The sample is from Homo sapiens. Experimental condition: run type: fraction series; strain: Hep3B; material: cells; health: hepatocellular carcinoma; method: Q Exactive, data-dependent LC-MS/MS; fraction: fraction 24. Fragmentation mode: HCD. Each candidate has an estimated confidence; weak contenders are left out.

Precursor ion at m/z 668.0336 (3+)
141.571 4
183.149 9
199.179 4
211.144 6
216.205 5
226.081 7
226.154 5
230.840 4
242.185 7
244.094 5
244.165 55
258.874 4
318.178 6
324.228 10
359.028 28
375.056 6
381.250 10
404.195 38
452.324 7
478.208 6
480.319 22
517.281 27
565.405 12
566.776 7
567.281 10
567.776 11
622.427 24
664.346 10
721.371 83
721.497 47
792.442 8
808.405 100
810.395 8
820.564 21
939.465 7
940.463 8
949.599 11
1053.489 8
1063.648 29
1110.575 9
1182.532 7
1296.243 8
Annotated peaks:
- 808.405: y7
- 721.371: y6
- 244.165: y2
- 721.497: b7
- 404.195: y3
- 1063.648: b10
- 517.281: y4
- 622.427: b6
- 480.319: int(PIIGV)
- 820.564: b8
- 565.405: b5
- 949.599: b9
- 324.228: int(LPI)
- 664.346: y5
- 381.250: int(PIIG)
- 183.149: int(LP-CO)
- 1053.489: y9
- 242.185: b2
- 1182.532: y10
- 452.324: b4
- 226.081: int(EN-H2O)
- 211.144: int(LP)
- 478.208: int(GFIC(cam))
- 226.154: y2-H2O
- 244.094: int(EN)
Putative peptide: KLPIIGVVENMSGFIC(cam)PK - 0.99
Modified residues: carbamidomethylation on C16
Calculated mass: 2001.0791 Da
Explained intensity: 81%
Cleavages seen: 14 of 17
Protein match: Cytosolic Fe-S cluster assembly factor NUBP1 (NUBP1, P53384)
Stretches of unproven order: K1-L2, P3-I4, P17-K18